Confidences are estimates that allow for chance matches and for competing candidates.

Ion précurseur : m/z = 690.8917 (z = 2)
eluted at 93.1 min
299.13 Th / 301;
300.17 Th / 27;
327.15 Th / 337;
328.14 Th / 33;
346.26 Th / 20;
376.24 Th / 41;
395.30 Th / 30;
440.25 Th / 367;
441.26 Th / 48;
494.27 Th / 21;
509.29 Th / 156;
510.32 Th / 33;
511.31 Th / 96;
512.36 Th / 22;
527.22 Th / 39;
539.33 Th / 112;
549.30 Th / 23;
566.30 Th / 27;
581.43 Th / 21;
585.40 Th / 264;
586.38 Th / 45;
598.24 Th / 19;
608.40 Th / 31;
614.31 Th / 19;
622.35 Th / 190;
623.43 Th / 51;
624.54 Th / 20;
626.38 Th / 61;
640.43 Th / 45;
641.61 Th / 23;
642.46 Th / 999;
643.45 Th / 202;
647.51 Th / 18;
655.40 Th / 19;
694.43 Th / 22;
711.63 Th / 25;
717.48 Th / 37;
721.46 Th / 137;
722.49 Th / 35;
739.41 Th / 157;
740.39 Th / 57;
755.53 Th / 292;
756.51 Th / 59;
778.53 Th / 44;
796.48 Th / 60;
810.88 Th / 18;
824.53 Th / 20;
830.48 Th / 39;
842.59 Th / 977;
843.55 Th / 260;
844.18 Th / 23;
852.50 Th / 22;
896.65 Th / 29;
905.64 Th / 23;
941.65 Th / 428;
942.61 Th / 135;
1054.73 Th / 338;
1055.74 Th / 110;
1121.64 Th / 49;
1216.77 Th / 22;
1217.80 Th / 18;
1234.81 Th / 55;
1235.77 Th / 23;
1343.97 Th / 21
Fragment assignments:
mz,ion
585.40,y5
642.46,y6 +G
755.53,y7 +L
842.59,y8 +S
941.65,y9 +V
1054.73,y10 +L
327.15,b2 +YY
440.25,b3 +L
539.33,b4 +V
626.38,b5 +S
739.41,b6 +L
796.48,b7 +G
1121.64,b10 +PDL
1234.81,b11 +I
824.53,y8-H2O
608.40,b5-H2O
721.46,b6-H2O
778.53,b7-H2O
1216.77,b11-H2O
299.13,a2
511.31,a4
441.26,b3 isotope
586.38,y5 isotope
643.45,y6 isotope
722.49,b6-H2O isotope
740.39,b6 isotope
756.51,y7 isotope
843.55,y8 isotope
942.61,y9 isotope
1055.74,y10 isotope
1235.77,b11 isotope
Proposed peptide: YYLVSLGPDLIK, probability 99%
Modifications: none | Formula: C67H105N13O18 | Cleavages seen: 8 of 11 | Measured neutral mass: 1379.769 Da | Stretches of unproven order: P8-L10

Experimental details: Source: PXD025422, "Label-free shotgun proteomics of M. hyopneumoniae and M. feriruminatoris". Species in the dataset: Mesomycoplasma hyopneumoniae 232 and Mycoplasma feriruminatoris. Sample conditions: strain: 232; material: cells; medium: Hayflick medium without glucose with 0.5% sodium pyruvate; time: 48 h growth. Digestion: trypsin. Measured on LTQ Orbitrap Velos (CID). Fragment masses are of low resolution, good to about 0.5 m/z.